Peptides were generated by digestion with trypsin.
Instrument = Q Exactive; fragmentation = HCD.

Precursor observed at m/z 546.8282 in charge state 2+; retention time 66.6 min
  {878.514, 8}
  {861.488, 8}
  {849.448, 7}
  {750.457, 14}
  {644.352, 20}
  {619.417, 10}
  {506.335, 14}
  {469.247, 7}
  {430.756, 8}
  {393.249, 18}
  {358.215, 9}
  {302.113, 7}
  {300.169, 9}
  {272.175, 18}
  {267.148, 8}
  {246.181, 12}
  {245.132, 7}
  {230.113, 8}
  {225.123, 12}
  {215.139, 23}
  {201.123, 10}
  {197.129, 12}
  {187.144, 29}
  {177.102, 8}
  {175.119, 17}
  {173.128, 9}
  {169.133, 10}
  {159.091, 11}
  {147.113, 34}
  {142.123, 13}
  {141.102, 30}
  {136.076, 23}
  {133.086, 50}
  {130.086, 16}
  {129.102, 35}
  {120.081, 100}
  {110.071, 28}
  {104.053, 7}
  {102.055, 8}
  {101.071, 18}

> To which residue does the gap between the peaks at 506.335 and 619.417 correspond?
Spacing 113.082 -> leucine or isoleucine (L/I), residue mass 113.084.

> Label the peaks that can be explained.
147.113 -> y1 +K | 246.181 -> y2 +V | 393.249 -> y3 +F | 506.335 -> y4 +L | 619.417 -> y5 +L | 750.457 -> y6 +M | 878.514 -> y7 +Q | 215.139 -> b2 +LT | 129.102 -> y1-18 | 130.086 -> y1-17 | 861.488 -> y7-17 | 197.129 -> b2-18 | 187.144 -> a2 | 230.113 -> int. TQ | 245.132 -> int. ML | 358.215 -> int. MLL | 101.071 -> Imm-Q | 104.053 -> Imm-M | 120.081 -> Imm-F

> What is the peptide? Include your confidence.
LTQMLLFVK
Estimated confidence: confident, 99%

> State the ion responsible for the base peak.
m/z 120.081 corresponds to Imm-F, i.e. the immonium ion of phenylalanine.

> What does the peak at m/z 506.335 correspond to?
The m/z 506.335 peak is y4, meaning the last 4 residues (LFVK), charge 1+.